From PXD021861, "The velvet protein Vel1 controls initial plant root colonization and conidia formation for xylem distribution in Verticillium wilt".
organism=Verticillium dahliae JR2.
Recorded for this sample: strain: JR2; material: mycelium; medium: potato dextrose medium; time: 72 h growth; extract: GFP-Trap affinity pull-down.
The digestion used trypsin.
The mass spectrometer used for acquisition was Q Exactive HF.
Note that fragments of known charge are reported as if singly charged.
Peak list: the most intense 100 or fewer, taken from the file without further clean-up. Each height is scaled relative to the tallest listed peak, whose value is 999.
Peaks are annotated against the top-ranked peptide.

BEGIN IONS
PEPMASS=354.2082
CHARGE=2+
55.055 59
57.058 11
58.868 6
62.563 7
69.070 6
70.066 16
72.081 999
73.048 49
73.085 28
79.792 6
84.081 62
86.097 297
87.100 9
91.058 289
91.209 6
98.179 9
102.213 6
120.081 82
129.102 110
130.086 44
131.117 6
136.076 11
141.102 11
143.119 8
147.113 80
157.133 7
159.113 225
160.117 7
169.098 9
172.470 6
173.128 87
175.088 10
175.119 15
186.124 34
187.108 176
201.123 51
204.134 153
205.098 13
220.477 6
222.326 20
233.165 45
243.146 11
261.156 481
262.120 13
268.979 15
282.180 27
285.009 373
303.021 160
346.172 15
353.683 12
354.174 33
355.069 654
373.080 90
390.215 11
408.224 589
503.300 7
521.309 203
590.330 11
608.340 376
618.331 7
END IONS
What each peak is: 72.081 -> immonium V, 73.085 -> immonium V iso1, 84.081 -> immonium K-NH3, 86.097 -> immonium L/I, 87.100 -> immonium L/I iso1, 120.081 -> immonium F, 129.102 -> y1-H2O, 130.086 -> y1-NH3, 147.113 -> y1, 159.113 -> a2, 160.117 -> a2 iso1, 169.098 -> b2-H2O, 173.128 -> internal SI-CO, 186.124 -> y2-H2O, 187.108 -> b2, 201.123 -> internal SI, 204.134 -> y2, 205.098 -> internal FG, 243.146 -> y3-H2O, 261.156 -> y3, 262.120 -> internal FGG, 282.180 -> b3-H2O, 390.215 -> y4-H2O, 408.224 -> y4, 521.309 -> y5, 590.330 -> y6-H2O, 608.340 -> y6
Hits:
#1 VSIFGGK (prob. 0.99)
Modified residues: none; Mass error: +0.7 ppm; Intensity explained: 68%; Bond coverage: 6 of 6; Order not shown by the fragments: none